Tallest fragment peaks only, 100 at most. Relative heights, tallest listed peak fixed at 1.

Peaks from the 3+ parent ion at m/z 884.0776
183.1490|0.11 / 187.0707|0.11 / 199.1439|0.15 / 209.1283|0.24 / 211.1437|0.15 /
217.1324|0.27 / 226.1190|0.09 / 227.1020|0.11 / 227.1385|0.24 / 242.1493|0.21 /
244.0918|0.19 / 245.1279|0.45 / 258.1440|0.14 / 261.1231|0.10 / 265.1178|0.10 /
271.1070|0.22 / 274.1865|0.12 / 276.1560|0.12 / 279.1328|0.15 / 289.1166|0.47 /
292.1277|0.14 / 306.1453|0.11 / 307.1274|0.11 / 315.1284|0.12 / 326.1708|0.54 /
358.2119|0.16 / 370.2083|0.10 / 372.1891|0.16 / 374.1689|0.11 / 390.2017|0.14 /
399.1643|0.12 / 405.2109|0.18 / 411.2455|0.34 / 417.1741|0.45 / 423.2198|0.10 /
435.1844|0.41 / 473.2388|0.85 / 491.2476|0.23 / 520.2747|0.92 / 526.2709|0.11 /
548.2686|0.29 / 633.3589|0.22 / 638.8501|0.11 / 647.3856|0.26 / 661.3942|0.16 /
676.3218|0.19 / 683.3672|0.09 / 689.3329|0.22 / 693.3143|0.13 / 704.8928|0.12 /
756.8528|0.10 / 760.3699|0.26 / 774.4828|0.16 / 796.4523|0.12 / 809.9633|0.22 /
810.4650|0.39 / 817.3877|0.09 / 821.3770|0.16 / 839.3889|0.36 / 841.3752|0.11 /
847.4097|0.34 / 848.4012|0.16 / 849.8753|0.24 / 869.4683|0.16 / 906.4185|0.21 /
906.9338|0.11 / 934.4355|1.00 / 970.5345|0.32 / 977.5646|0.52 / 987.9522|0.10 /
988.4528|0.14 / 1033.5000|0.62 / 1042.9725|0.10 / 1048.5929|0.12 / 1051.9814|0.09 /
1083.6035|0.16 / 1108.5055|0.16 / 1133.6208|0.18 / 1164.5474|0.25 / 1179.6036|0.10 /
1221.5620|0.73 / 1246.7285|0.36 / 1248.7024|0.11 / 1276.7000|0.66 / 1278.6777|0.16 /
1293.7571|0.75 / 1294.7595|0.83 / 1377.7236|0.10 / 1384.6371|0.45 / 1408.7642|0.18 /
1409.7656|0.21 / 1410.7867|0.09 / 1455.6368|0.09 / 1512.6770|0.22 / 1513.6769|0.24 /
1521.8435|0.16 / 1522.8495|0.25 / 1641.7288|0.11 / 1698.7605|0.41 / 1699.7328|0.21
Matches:
1. [Acetyl]-YTQLQYIGEGAYGMVSSAYDHVR (very likely, 90%)
Molecular formula: C118H172N30O38S
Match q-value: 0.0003
Species: Mus musculus
Neutral mass: 2649.211 Da
Order not shown by the fragments: Y1-T2, G10-A11, V22-R23
Labelled peaks:
- int. GEG, 244.09
- y2, 274.19
- a2, 279.13
- b2-H2O, 289.12
- int. GAY, 292.13
- b2, 307.13
- int. GEGA, 315.13
- int. QLQ, 370.21
- int. LQY, 405.21
- y3, 411.25
- b3-H2O, 417.17
- b3, 435.18
- a4, 520.27
- y4, 526.27
- b4, 548.27
- b5, 676.32
- y5, 689.33
- y14(2+), 756.85
- y6, 760.37
- y15(2+), 821.38
- b6, 839.39
- y16-NH3(2+), 841.38
- y7, 847.41
- y16(2+), 849.88
- y17(2+), 906.42
- y8, 934.44
- y18(2+), 987.95
- y18(2+)+i, 988.45
- y9, 1033.50
- y19-H2O(2+), 1042.97
- y19(2+), 1051.98
- y20(2+), 1108.51
- y10, 1164.55
- y11, 1221.56
- y12, 1384.64
- y14, 1512.68
- y14+i, 1513.68
- y15, 1641.73
- y16, 1698.76

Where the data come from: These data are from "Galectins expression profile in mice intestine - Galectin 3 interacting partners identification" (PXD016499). Origin (species): Mus musculus. Sample conditions: strain: C57BL/6; material: jejunum enterocytes. Protein cleavage by trypsin. Fragment ions were generated by HCD.